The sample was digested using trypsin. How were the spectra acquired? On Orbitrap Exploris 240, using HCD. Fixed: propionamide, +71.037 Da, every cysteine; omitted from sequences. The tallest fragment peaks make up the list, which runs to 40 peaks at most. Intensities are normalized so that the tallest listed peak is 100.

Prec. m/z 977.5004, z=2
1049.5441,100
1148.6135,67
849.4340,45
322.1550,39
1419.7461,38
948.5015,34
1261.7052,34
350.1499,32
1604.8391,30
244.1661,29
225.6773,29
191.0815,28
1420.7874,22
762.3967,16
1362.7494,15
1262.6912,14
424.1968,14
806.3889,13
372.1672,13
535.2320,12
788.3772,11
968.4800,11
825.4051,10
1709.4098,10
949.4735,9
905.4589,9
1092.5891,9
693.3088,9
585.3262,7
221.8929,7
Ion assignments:
  244.17 y2
  762.40 y8
  849.43 y9
  948.50 y10
  1049.54 y11
  1148.61 y12
  1261.71 y13
  1362.75 y14
  1419.75 y15
  1604.84 y17
  350.15 b2
  535.23 b4
  693.31 b6
  806.39 b7
  905.46 b8
  788.38 b7-H2O
  322.16 a2
  968.48 prec-H2O^2
  372.17 internal WGQ
Best match: YWGQGTLVTVSSASTTAPK - high
Modified residues: none
Calculated mass: 1952.9844 Da
Precursor mass error: +1.0 ppm
Intensity explained: 78%
Cleavages seen: 10 of 18
Observed mass: 1952.986 Da
Termini: one end was not made by the enzyme
Order taken from the database: Y1-W2, G3-Q4, S12-A17, P18-K19